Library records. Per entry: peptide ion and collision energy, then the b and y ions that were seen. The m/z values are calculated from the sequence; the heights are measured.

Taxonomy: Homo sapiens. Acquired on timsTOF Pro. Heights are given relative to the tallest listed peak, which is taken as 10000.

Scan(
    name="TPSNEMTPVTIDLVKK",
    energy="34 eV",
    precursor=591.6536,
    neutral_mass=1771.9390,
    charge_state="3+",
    masses=[275.208, 374.276, 400.183, 529.225, 602.387, 660.266, 715.471, 761.313, 816.519, 836.453, 915.587, 1012.640],
    heights=[10000, 5883, 3530, 8906, 8067, 3950, 5967, 3781, 4117, 6889, 4033, 4117],
    label=["y2", "y3", "b4", "b5", "y5", "b6", "y6", "b7", "y7", "y15++", "y8", "y9"]
)

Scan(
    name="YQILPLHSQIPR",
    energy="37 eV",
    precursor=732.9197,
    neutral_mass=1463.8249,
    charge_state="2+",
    masses=[272.172, 292.129, 405.213, 513.314, 518.297, 600.346, 737.405, 850.489, 947.542, 1060.626, 1173.710, 1193.668],
    heights=[816, 3945, 8164, 4285, 5576, 4761, 4082, 5376, 10000, 2585, 4014, 3198],
    label=["y2", "b2", "b3", "y4", "b4", "y5", "y6", "y7", "y8", "y9", "y10", "b10"]
)

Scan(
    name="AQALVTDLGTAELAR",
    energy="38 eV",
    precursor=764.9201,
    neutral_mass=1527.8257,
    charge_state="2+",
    masses=[271.140, 359.240, 384.224, 483.293, 488.283, 559.320, 584.340, 660.367, 699.367, 717.389, 830.473, 945.500, 1046.548, 1145.616, 1170.600, 1258.700, 1329.737],
    heights=[9521, 5962, 7402, 8462, 3174, 1923, 5479, 6636, 865, 10000, 4136, 7114, 5962, 4905, 5771, 6152, 6152],
    label=["b3", "y3", "b4", "b5", "y4", "y5", "b6", "y6", "b7", "y7", "y8", "y9", "y10", "y11", "b12", "y12", "y13"]
)

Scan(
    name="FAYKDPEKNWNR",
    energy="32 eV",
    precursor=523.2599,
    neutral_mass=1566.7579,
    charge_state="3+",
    masses=[382.176, 423.714, 472.241, 475.241, 589.284, 625.298, 675.333, 710.852, 717.379, 846.422, 943.474, 979.488, 1058.501],
    heights=[5503, 6514, 10000, 9175, 8901, 6880, 5688, 8530, 4495, 826, 6240, 4221, 3853],
    label=["b3", "y6++", "y7++", "y3", "y4", "b5", "y10++", "y11++", "y5", "y6", "y7", "b8", "y8"]
)

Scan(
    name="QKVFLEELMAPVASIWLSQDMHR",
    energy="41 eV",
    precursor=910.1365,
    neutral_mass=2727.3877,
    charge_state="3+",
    masses=[387.172, 437.737, 443.218, 503.298, 536.753, 558.245, 595.318, 616.382, 643.844, 672.330, 686.304, 728.897, 745.424, 770.390, 772.413, 773.336, 805.909, 874.467, 886.420, 921.995, 927.971, 987.551, 1057.014, 1072.499, 1113.556, 1185.583, 1187.090, 1189.629, 1272.615, 1343.652, 1539.774],
    heights=[5205, 4590, 8696, 5547, 9385, 2876, 6577, 4521, 5342, 10000, 3562, 6509, 1781, 8491, 3835, 7466, 6919, 3630, 6162, 3152, 5547, 4314, 5273, 4041, 4041, 3972, 5752, 5068, 5000, 2261, 2329],
    label=["y6++", "b7++", "y3", "b4", "y8++", "y4", "b10++", "b5", "b11++", "y11++", "y5", "b13++", "b6", "y13++", "b14++", "y6", "y14++", "b7", "y7", "b16++", "y16++", "b8", "y18++", "y8", "y19++", "y9", "y20++", "b10", "y10", "y11", "y13"]
)

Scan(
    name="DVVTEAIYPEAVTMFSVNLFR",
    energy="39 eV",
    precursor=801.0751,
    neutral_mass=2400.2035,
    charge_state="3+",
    masses=[314.171, 322.187, 415.219, 544.261, 549.314, 615.298, 648.383, 728.383, 735.415, 755.890, 882.483, 891.446, 1013.524, 1114.571, 1188.578, 1213.640, 1673.836],
    heights=[4336, 3584, 3230, 1903, 2168, 10000, 2035, 2124, 4778, 4778, 4470, 1017, 1460, 1947, 1947, 2744, 1416],
    label=["b3", "y2", "b4", "b5", "y4", "b6", "y5", "b7", "y6", "y13++", "y7", "b8", "y8", "y9", "b11", "y10", "y14"]
)

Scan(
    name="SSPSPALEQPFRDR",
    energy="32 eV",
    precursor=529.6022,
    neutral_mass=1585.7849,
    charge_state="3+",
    masses=[345.688, 359.156, 530.780, 614.825, 690.368, 947.469, 1141.552],
    heights=[9561, 8511, 10000, 8335, 5967, 3948, 6665],
    label=["y5++", "b4", "y8++", "y10++", "y5", "y7", "b11"]
)

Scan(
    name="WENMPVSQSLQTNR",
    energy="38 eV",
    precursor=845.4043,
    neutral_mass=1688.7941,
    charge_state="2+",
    masses=[390.210, 430.172, 561.213, 631.352, 718.384, 846.443, 933.475, 972.424, 1129.596, 1374.679],
    heights=[10000, 7959, 6992, 5342, 5630, 9028, 3979, 3496, 3301, 3787],
    label=["y3", "b3", "b4", "y5", "y6", "y7", "y8", "b8", "y10", "y12"]
)

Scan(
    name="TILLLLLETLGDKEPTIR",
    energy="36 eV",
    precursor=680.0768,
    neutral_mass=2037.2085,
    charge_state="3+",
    masses=[215.139, 288.203, 441.307, 486.303, 554.391, 565.314, 615.346, 629.836, 686.378, 742.920, 743.441, 799.462, 856.004, 858.468, 912.546, 915.489, 969.088, 1028.573, 1129.621, 1258.664, 1371.748],
    heights=[6543, 566, 10000, 6040, 5029, 7168, 5977, 5532, 3459, 7612, 5283, 5410, 5596, 4717, 4592, 7104, 4150, 2705, 3333, 3208, 4087],
    label=["b2", "y2", "b4", "y4", "b5", "y10++", "y5", "y11++", "y12++", "y13++", "y6", "y14++", "y15++", "y7", "y16++", "y8", "y17++", "y9", "y10", "y11", "y12"]
)

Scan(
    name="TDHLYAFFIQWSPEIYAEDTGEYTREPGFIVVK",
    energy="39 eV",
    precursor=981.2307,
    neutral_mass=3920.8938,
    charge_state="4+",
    masses=[354.141, 467.225, 498.235, 554.777, 618.806, 701.325, 711.846, 798.425, 848.394, 855.938, 920.460, 955.978, 995.462, 1037.510, 1108.546, 1207.100, 1236.605, 1250.616, 1343.655, 1422.684, 1509.716],
    heights=[7598, 4263, 7520, 6978, 6899, 4419, 10000, 5815, 7056, 5581, 6665, 7827, 7520, 6665, 4883, 5273, 5273, 4109, 4573, 5347, 3179],
    label=["b3", "b4", "b8++", "b9++", "b10++", "b6", "b11++", "y14++", "b7", "y15++", "y16++", "y17++", "b8", "y18++", "b9", "y21++", "b10", "y22++", "y23++", "b11", "b12"]
)